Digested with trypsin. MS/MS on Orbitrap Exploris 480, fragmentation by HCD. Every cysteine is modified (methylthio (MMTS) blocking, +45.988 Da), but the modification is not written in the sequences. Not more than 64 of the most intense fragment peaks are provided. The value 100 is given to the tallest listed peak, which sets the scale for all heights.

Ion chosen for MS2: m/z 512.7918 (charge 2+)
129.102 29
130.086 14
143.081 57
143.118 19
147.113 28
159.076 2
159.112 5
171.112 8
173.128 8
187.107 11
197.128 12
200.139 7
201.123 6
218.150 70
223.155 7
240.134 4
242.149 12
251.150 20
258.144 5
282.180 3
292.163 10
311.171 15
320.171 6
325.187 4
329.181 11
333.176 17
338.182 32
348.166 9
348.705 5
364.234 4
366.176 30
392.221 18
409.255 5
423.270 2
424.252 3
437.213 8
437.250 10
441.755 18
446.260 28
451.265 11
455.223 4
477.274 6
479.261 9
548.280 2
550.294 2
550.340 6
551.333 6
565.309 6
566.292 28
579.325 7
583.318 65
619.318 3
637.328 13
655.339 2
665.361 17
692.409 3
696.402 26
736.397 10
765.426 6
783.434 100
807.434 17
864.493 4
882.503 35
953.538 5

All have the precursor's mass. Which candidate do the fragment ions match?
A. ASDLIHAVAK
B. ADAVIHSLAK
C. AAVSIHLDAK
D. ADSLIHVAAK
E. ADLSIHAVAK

Answer: C

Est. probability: 99%
Fragment assignments:
- 147.113: y1
- 218.150: y2
- 333.176: y3
- 446.260: y4
- 583.318: y5
- 292.163: y5 2+
- 696.402: y6
- 348.705: y6 2+
- 783.434: y7
- 392.221: y7 2+
- 882.503: y8
- 441.755: y8 2+
- 953.538: y9
- 477.274: y9 2+
- 143.081: b2
- 242.149: b3
- 329.181: b4
- 579.325: b6
- 692.409: b7
- 807.434: b8
- 129.102: y1-H2O
- 130.086: y1-NH3
- 200.139: y2-H2O
- 201.123: y2-NH3
- 565.309: y5-H2O
- 566.292: y5-NH3
- 765.426: y7-H2O
- 864.493: y8-H2O
- 311.171: b4-H2O
- 424.252: b5-H2O
- 551.333: a6
- 143.118: internal AV-CO
- 159.112: internal VS-CO
- 171.112: internal AV
- 187.107: internal VS
- 223.155: internal IH-CO
- 240.134: internal AVS-H2O
- 251.150: internal IH
- 258.144: internal AVS
- 320.171: internal SIH-H2O
- 338.182: internal SIH
- 364.234: internal IHL
- 366.176: internal HLD
- 437.213: internal HLDA
- 437.250: internal VSIH
- 451.265: internal SIHL
- 479.261: internal IHLD